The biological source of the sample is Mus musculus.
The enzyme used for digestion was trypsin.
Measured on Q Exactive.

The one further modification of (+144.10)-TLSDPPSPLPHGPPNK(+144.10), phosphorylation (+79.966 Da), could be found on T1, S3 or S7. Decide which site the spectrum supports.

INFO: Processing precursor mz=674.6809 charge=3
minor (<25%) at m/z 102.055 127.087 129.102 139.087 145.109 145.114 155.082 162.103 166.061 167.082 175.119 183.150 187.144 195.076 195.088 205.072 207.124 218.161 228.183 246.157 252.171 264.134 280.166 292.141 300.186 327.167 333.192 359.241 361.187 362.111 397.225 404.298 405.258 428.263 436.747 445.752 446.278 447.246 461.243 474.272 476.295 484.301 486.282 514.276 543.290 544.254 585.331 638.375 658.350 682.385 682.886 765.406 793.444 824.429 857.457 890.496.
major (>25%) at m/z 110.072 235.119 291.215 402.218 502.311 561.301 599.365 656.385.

The peptide is (+144.10)-TLSDPPS(+79.97)PLPHGPPNK(+144.10); the site is S7. Evidence: b3 at 446.278, b4 at 561.301 and b5 at 658.350. Fits S7. Does not fit S3. On the basis of b1 at 246.157, b3 at 446.278 and b4 at 561.301, the site that fits is S7, not T1.

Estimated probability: 99%
Peak identities:
291.215 y1
405.258 y2
502.311 y3
599.365 y4
300.186 y4 2+
656.385 y5
793.444 y6
397.225 y6 2+
890.496 y7
445.752 y7 2+
246.157 b1
359.241 b2
446.278 b3
561.301 b4
658.350 b5
484.301 y3-H2O
585.331 y10-H3PO4 2+
682.385 y12-H3PO4 2+
428.263 b3-H2O
543.290 b4-H2O
824.429 b7-H3PO4
218.161 a1
127.087 int(GP-CO)
155.082 int(GP)
195.088 int(HG)
207.124 int(PH-CO)
235.119 int(PH)
292.141 int(PHG)
362.111 int(PPS(+79.97))
110.072 Imm-H
145.109 tag ion
682.886 y12-H3PO4 2+ isotope